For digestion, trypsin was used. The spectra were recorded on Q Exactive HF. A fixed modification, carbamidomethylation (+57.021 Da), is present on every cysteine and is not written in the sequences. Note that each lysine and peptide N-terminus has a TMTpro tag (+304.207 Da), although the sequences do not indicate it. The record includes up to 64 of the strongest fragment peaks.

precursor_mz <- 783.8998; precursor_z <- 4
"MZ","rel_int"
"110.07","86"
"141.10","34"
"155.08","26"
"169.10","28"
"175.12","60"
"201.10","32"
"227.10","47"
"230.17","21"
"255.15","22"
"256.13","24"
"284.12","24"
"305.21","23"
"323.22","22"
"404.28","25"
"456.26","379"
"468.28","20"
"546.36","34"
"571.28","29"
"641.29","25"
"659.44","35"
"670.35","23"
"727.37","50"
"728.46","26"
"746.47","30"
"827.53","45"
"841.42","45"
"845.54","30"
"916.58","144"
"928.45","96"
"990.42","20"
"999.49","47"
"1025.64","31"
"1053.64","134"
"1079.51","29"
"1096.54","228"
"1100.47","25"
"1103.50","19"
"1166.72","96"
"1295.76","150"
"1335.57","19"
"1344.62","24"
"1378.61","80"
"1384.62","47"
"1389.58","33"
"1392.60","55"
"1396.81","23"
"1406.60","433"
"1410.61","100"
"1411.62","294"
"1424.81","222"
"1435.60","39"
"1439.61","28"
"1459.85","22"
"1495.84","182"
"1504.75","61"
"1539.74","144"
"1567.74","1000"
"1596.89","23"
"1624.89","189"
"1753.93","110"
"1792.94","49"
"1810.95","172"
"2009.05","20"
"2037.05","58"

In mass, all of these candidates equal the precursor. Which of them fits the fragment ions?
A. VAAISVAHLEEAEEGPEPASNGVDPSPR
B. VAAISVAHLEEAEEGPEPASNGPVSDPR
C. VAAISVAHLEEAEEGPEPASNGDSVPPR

Which one? A, VAAISVAHLEEAEEGPEPASNGVDPSPR. Count of matched b and y ions: 24 for A, 22 for B and 22 for C.

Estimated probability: 0.99
What each peak is: 110.07 = imm(H); 141.10 = PA-CO internal; 155.08 = GP internal; 169.10 = PA internal; 175.12 = y1+; 227.10 = PE internal; 255.15 = y2-NH3+; 256.13 = PAS internal; 284.12 = EGP internal; 305.21 = intact tag; 404.28 = b1+; 456.26 = y4+; 546.36 = b3+; 571.28 = y5+; 659.44 = b4+; 670.35 = y6+; 727.37 = y7+; 728.46 = b5-H2O+; 746.47 = b5+; 827.53 = b6-H2O+; 841.42 = y8+; 845.54 = b6+; 916.58 = b7+; 928.45 = y9+; 999.49 = y10+; 1025.64 = a8+; 1053.64 = b8+; 1079.51 = y11-NH3+; 1096.54 = y11+; 1166.72 = b9+; 1295.76 = b10+; 1396.81 = a11+; 1424.81 = b11+; 1495.84 = b12+; 1596.89 = a13+; 1624.89 = b13+; 1753.93 = b14+; 1792.94 = b15-H2O+; 1810.95 = b15+; 2009.05 = a17+; 2037.05 = b17+